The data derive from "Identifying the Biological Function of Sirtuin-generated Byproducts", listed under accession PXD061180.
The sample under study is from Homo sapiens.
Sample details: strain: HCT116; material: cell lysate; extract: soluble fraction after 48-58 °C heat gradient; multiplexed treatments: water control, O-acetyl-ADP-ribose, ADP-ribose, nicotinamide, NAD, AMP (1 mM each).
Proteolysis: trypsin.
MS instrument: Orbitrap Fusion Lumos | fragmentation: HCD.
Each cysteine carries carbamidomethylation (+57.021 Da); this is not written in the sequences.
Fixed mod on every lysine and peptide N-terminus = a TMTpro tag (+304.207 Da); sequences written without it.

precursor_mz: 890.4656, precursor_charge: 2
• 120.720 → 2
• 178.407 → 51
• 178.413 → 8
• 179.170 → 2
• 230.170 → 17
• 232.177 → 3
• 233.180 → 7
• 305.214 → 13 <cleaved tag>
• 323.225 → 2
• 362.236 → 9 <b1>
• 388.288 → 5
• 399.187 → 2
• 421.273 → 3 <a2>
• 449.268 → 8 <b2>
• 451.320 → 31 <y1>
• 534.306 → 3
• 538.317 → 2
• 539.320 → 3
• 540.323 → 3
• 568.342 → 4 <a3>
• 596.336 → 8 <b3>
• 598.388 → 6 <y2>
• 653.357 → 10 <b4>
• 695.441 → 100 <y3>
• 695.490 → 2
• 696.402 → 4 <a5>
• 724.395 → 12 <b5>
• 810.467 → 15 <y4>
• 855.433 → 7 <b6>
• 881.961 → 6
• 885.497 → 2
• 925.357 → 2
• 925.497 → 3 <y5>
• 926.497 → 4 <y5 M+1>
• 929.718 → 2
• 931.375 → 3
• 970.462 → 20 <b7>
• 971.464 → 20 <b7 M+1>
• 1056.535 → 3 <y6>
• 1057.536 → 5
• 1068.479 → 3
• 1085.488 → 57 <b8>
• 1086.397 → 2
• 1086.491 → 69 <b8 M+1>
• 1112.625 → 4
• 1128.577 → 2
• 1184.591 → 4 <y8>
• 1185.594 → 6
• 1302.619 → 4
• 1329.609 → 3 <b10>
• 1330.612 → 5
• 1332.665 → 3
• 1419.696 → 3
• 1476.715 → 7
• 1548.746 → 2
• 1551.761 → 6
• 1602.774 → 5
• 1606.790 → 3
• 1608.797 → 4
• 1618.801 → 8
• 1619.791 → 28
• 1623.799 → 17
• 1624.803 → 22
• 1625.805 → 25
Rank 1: GSFGAMDDPFK (very high, 99%)
Formula: C68[13C]14H124N14[15N]4O23S; Theoretical neutral mass: 1778.9159 Da; Error: +0.4 ppm; Backbone bonds with an ion: 10 of 10; Protein: Epidermal growth factor receptor substrate 15-like 1 (EPS15L1, Q9UBC2); Measured neutral mass: 1778.917 Da; Order taken from the database: none